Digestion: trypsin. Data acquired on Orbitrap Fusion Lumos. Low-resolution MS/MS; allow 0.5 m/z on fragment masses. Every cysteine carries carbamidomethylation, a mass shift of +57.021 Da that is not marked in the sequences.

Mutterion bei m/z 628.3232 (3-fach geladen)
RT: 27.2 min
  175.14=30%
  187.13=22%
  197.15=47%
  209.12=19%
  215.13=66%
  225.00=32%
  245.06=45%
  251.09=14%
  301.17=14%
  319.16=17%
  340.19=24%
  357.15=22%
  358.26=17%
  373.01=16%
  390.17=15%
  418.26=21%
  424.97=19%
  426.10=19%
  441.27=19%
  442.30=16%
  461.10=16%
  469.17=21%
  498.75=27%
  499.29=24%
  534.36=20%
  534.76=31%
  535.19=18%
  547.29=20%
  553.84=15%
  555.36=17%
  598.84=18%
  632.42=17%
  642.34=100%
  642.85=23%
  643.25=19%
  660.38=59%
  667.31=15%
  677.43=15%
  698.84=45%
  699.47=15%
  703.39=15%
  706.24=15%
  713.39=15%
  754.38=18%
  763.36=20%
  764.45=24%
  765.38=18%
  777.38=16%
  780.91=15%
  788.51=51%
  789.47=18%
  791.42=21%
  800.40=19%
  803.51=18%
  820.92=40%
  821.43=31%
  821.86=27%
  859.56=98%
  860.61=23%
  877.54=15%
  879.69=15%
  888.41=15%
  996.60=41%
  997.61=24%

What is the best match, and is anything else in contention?
  ELDELSEAHAKLEATAR: very strong, 99%

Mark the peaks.
- y1, 175.14
- y4, 418.26
- y5, 547.29
- y6, 660.38
- y7, 788.51
- y8, 859.56
- y9, 996.60
- y9++, 498.75
- y10++, 534.76
- y11++, 598.84
- y12++, 642.34
- y13++, 698.84
- y14++, 763.36
- y15++, 820.92
- y16++, 877.54
- b3-H2O, 340.19
- b4-H2O, 469.17
- a2, 215.13
- y7 isotope, 789.47
- y8 isotope, 860.61
- y9 isotope, 997.61

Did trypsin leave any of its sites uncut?
1 altogether: after K11.

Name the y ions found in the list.
y1, y4, y5, y6, y7, y8, y9, y10, y11, y12, y13, y14, y15 and y16.

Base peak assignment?
The signal at m/z 642.34 corresponds to y12++, namely the last 12 residues (SEAHAKLEATAR), charge 2+.

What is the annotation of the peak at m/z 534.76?
m/z 534.76 is labelled y10++, which refers to the last 10 residues (AHAKLEATAR), charge 2+.